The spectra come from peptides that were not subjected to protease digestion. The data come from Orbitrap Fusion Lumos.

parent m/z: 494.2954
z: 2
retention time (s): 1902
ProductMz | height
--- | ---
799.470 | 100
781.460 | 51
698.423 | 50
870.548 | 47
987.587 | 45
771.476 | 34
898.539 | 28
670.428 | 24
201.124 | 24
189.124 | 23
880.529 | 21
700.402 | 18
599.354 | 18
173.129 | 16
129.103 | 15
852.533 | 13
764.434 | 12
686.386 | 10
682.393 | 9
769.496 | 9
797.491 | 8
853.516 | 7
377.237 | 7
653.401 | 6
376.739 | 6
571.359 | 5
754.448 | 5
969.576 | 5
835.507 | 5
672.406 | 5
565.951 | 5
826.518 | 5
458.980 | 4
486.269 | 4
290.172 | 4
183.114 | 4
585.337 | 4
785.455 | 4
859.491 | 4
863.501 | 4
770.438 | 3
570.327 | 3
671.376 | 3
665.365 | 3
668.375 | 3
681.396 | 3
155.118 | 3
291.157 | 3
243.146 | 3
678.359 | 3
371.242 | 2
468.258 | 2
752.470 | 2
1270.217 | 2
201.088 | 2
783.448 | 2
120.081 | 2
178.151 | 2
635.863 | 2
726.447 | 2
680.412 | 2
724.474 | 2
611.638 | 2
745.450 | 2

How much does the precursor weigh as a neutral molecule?
(m/z − 1.00728) × 2 = 986.576 Da.

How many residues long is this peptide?
Residues: 9.

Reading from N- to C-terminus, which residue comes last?
The residue is alanine (A).

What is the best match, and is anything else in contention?
KNKDIVTVA
Probability: 99%

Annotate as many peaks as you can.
{"y2+": 189.12, "y3+": 290.17, "y7+": 745.45, "y8+": 859.49, "b2+": 243.15, "b3+": 371.24, "b4+": 486.27, "b5+": 599.35, "b6+": 698.42, "b7+": 799.47, "b8+": 898.54, "b4-H2O+": 468.26, "b6-H2O+": 680.41, "b6-NH3+": 681.40, "b7-H2O+": 781.46, "b8-H2O+": 880.53, "a5+": 571.36, "a6+": 670.43, "a7+": 771.48, "a8+": 870.55, "parent+": 987.59, "internal VT-CO": 173.13, "internal VT-H2O": 183.11, "internal VT": 201.12}